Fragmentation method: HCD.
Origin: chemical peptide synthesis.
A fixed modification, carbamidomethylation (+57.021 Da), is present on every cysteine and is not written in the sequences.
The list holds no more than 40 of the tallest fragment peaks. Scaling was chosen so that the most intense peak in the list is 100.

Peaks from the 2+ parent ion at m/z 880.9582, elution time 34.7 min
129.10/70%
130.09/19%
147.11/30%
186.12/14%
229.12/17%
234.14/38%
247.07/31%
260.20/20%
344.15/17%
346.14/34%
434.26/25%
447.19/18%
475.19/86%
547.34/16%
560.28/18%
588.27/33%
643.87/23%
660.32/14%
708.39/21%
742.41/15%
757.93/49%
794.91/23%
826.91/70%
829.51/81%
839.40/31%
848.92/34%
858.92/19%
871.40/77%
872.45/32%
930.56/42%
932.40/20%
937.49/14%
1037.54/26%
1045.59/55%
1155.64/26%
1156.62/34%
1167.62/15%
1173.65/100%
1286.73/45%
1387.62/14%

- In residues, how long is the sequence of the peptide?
  It has 16 residues.

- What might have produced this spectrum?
  MDVEIQDTPGKISISK, 0.99

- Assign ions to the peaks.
  129.10 is y1-H2O, 130.09 is y1-NH3, 147.11 is y1, 186.12 is int GK, 229.12 is int VE, 234.14 is y2, 247.07 is b2, 344.15 is int DVE, 346.14 is b3, 434.26 is y4, 447.19 is a4, 475.19 is b4, 547.34 is y5, 560.28 is a5, 588.27 is b5, 643.87 is y12++, 708.39 is y13++, 757.93 is y14++, 829.51 is y8, 872.45 is precursor-NH3++, 930.56 is y9, 932.40 is b8, 1045.59 is y10, 1155.64 is y11-H2O, 1156.62 is y11-NH3, 1173.65 is y11, 1286.73 is y12

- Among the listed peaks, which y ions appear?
  y1, y2, y4, y5, y8, y9, y10, y11, y12, y13 and y14.